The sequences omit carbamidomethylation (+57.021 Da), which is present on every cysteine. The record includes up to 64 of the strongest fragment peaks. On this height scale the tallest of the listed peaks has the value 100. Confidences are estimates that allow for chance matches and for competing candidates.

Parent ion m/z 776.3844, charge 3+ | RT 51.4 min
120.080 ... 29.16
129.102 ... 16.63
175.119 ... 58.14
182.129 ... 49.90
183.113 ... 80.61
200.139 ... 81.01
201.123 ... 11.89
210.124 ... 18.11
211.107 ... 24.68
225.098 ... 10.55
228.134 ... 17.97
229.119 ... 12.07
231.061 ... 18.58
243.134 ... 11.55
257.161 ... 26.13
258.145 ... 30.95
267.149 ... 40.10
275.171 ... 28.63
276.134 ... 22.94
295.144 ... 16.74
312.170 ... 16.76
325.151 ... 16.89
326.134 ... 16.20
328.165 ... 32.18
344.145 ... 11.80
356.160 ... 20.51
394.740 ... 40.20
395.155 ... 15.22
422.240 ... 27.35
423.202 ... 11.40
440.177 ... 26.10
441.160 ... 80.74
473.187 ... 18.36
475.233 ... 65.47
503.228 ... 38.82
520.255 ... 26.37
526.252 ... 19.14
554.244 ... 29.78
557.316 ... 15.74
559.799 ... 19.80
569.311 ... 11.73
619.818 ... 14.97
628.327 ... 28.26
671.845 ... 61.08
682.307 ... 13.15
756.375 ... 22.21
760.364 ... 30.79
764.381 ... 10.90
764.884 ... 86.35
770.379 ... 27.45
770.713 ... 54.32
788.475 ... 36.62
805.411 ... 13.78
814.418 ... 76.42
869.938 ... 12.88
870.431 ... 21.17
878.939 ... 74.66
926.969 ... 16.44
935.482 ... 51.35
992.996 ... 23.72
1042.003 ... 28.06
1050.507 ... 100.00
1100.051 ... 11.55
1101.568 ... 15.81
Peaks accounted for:
y1 +R: 175.12
y7: 788.48
y7++: 394.74
y10++ +TND: 559.80
y11++ +H: 628.33
y12++ +S: 671.85
y13++ +W: 764.88
y14++ +V: 814.42
y15++ +E: 878.94
y16++ +L: 935.48
y17++ +D: 993.00
y18++ +D: 1050.51
y19++ +V: 1100.05
b2 +QV: 228.13
y5-NH3: 557.32
y10-NH3: 1101.57
y11-NH3++: 619.82
y13-NH3++: 756.38
y14-H2O++: 805.41
y15-H2O++: 869.94
y15-NH3++: 870.43
y16-NH3++: 926.97
y18-NH3++: 1042.00
b2-H2O: 210.12
b2-NH3: 211.11
b3-H2O: 325.15
b3-NH3: 326.13
b4-H2O: 440.18
b4-NH3: 441.16
b5-NH3: 554.24
b6-H2O: 682.31
a2: 200.14
parent-H2O+++: 770.38
parent-NH3+++: 770.71
int DL-CO: 201.12
int SH: 225.10
int DL: 229.12
int DD: 231.06
int LE: 243.13
int IGS: 258.15
int DDL: 344.15
int DDLE: 473.19
Best match: QVDDLEVWSHTNDTIGSVRR, probability 0.99
Modified residues: none
Elemental formula: C98H155N31O35
Precursor error: +0.5 ppm
Backbone bonds with an ion: 12 of 19
Protein: Ubiquitin carboxyl-terminal hydrolase 9X (USP9X, Q93008)
Residues: 898-917
Neutral mass: 2326.131 Da
Residues the ladder does not order: T11-D13, T14-R19

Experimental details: Sample organism: Homo sapiens. The sample: clinical group: histologically normal; time: fetal; material: ovary; extract: basic reversed-phase peptide fractionation; method: basic reversed-phase fractionation, LTQ Orbitrap Elite; fraction: 08. Digestion was done with trypsin. Fragmentation mode: HCD.